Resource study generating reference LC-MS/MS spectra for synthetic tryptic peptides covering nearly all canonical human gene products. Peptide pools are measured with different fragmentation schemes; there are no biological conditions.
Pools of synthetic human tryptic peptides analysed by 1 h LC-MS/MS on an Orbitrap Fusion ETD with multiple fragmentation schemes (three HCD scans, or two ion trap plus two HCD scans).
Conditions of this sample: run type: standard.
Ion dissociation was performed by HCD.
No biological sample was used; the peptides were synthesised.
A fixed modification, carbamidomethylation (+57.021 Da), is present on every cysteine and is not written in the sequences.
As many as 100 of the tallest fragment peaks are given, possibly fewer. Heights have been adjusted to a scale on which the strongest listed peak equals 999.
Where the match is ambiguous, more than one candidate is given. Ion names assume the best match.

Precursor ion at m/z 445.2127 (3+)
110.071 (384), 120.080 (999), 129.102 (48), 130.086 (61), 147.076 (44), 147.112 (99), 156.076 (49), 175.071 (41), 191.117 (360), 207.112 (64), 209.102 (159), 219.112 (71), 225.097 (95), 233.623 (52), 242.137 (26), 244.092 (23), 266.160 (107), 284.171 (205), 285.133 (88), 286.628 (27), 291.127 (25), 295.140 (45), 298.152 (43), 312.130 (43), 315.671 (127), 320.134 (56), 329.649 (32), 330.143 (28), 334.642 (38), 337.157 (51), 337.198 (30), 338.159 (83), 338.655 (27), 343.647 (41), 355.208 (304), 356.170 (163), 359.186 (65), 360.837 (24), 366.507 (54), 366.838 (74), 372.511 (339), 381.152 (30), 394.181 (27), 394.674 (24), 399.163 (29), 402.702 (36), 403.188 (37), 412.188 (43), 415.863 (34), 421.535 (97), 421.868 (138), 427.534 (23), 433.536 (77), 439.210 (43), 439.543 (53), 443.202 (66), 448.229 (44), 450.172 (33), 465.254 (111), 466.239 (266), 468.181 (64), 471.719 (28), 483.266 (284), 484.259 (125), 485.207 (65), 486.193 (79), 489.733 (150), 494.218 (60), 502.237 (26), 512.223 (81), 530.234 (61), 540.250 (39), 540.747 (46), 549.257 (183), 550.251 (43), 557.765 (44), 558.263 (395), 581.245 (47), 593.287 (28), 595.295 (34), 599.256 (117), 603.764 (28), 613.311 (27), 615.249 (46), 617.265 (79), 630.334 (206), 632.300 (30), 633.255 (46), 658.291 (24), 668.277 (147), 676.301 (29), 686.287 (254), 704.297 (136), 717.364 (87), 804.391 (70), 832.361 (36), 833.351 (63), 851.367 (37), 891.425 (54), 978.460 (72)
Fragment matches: 147.112: y(1) +K, 284.171: y(2) +H, 355.208: y(3) +A, 483.266: y(4) +Q, 242.137: y(4)^2+, 630.334: y(5) +F, 315.671: y(5)^2+, 717.364: y(6) +S, 359.186: y(6)^2+, 804.391: y(7) +S, 402.702: y(7)^2+, 891.425: y(8) +S, 978.460: y(9) +S, 489.733: y(9)^2+, 558.263: y(10)^2+ +H, 372.511: y(10)^3+, 421.535: y(11)^3+ +F, 219.112: b(2) +AF, 356.170: b(3) +H, 443.202: b(4) +S, 530.234: b(5) +S, 617.265: b(6) +S, 704.297: b(7) +S, 851.367: b(8) +F, 129.102: y(1)-18, 130.086: y(1)-17, 266.160: y(2)-18, 337.198: y(3)-18, 465.254: y(4)-18, 466.239: y(4)-17, 233.623: y(4)-17^2+, 613.311: y(5)-17, 549.257: y(10)-18^2+, 338.159: b(3)-18, 512.223: b(5)-18, 599.256: b(6)-18, 686.287: b(7)-18, 343.647: b(7)-18^2+, 833.351: b(8)-18, 191.117: a(2), 502.237: a(5), 676.301: a(7), 439.210: precursor-18^3+, 147.076: int. SS-28, 175.071: int. SS, 209.102: int. AH, 225.097: int. HS, 285.133: int. FH, 312.130: int. HSS, 399.163: int. HSSS, 110.071: imm H, 120.080: imm F, 421.868: y(11)^3+ 13C, 439.543: precursor-18^3+ 13C
Match: AFHSSSSFQAHK (secure, 99%)
Modified residues: none
Calculated monoisotopic mass: 1332.6211 Da
Precursor mass error: -3.6 ppm
Intensity explained: 78%
Bond coverage: 11 of 11